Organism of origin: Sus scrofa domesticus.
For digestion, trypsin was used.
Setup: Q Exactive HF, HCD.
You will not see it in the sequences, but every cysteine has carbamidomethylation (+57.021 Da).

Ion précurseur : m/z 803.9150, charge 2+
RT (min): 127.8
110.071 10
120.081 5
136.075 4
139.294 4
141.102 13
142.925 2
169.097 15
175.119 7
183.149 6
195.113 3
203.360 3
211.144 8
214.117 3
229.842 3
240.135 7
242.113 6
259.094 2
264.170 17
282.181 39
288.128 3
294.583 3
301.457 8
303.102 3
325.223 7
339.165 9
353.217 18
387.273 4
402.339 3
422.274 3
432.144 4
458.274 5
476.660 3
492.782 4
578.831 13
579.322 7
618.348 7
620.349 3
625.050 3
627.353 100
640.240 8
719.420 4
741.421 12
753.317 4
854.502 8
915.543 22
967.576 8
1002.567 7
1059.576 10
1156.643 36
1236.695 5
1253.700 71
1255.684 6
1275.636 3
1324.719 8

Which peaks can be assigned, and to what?
175.119 y1 +R | 387.273 y3 +VL | 741.421 y7 | 854.502 y8 +L | 967.576 y9 +L | 303.102 b2 +(ac)-ME | 432.144 b3 +E | 640.240 b5 +AH | 753.317 b6 +L | 627.353 y6-NH3 | 240.135 PAA internal | 110.071 imm H

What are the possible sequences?
(ac)-MEEAHLLPAADVLR (confidence 99%)
Probably co-isolated: APLAPPGSPVVNALFR/2 at m/z 803.46, with 169.097 b2 | 282.181 b3 | 353.217 b4 | 620.349 y5 | 719.420 y6 | 915.543 y8 | 1002.567 y9 | 1156.643 y11 | 1253.700 y12